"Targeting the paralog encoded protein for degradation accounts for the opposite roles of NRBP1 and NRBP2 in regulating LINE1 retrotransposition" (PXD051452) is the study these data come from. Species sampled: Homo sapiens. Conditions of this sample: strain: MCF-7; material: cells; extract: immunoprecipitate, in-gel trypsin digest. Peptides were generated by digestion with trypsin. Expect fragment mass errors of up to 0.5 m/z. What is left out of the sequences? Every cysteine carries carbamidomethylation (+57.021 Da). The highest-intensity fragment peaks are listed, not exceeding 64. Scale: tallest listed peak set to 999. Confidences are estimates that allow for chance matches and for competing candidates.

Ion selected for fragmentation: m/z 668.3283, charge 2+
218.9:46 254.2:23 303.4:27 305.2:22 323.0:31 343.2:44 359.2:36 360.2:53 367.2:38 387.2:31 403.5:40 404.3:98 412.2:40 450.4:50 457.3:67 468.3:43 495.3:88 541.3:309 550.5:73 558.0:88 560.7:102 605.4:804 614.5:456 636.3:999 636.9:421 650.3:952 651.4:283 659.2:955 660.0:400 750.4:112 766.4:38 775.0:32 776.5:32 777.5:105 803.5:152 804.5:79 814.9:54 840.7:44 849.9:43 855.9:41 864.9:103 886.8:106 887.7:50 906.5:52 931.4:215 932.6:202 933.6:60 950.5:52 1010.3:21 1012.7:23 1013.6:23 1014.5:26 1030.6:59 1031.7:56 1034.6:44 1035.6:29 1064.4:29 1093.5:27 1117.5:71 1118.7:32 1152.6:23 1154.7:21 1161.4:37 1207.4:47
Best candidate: M(+15.99)ASVQYVHTQR
Confidence in the match: 0.99
Mods: oxidation on M1; Precursor error: +1.4 ppm; Bond coverage: 6 of 10; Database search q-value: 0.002; Measured neutral mass: 1334.642 Da; Residues the ladder does not order: M1-A2, Y6-V7, T9-R11
Explained peaks:
218.9 46 ?
254.2 23 ?
303.4 27 ?
305.2 22 ?
323.0 31 ?
343.2 44 ?
359.2 36 ?
360.2 53 ?
367.2 38 ?
387.2 31 ?
403.5 40 ?
404.3 98 y3
412.2 40 ?
450.4 50 ?
457.3 67 ?
468.3 43 ?
495.3 88 ?
541.3 309 y4
550.5 73 ?
558.0 88 ?
560.7 102 ?
605.4 804 ?
614.5 456 ?
636.3 999 ?
636.9 421 ?
650.3 952 ?
651.4 283 ?
659.2 955 p-H2O(2+)
660.0 400 ?
750.4 112 ?
766.4 38 ?
775.0 32 ?
776.5 32 ?
777.5 105 b7-H2O
803.5 152 y6
804.5 79 y6 iso1
814.9 54 ?
840.7 44 ?
849.9 43 ?
855.9 41 ?
864.9 103 ?
886.8 106 ?
887.7 50 ?
906.5 52 ?
931.4 215 y7
932.6 202 ?
933.6 60 ?
950.5 52 ?
1010.3 21 ?
1012.7 23 y8-H2O
1013.6 23 ?
1014.5 26 ?
1030.6 59 y8
1031.7 56 ?
1034.6 44 ?
1035.6 29 ?
1064.4 29 ?
1093.5 27 ?
1117.5 71 y9
1118.7 32 y9 iso1
1152.6 23 ?
1154.7 21 ?
1161.4 37 ?
1207.4 47 ?